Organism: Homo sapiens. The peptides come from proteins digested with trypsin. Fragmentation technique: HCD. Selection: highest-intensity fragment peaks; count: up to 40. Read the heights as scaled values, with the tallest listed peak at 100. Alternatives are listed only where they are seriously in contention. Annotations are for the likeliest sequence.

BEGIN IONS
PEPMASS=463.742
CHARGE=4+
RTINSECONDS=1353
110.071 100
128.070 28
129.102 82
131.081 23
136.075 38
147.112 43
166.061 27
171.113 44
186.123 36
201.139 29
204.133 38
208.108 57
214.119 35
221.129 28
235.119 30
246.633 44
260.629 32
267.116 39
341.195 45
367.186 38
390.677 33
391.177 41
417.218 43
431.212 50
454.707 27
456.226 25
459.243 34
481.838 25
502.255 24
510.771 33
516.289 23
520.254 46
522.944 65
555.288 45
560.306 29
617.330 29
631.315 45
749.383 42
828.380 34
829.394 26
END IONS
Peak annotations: 110.07: imm. H, 129.10: y1-H2O, 522.94: y15^3, 520.25: b4, 555.29: y5, 341.20: y3, 171.11: internal IG, 147.11: y1, 749.38: y7, 204.13: y2, 367.19: b6^2, 186.12: y2-H2O, 214.12: internal VN, 459.24: precursor-H2O^4, 510.77: y10^2, 260.63: b4^2, 235.12: internal PH, 617.33: y12^2, 560.31: y11^2, 456.23: y4, 502.26: y10-NH3^2
Call: (+42.01)-DKPHVNVGTIGHVDHGK (prob. 0.99)
Modified residues: acetylation on the N-terminus; Elemental formula: C80H126N26O25; Share of listed intensity explained: 58%; Bond coverage: 11 of 16; Observed mass: 1850.939 Da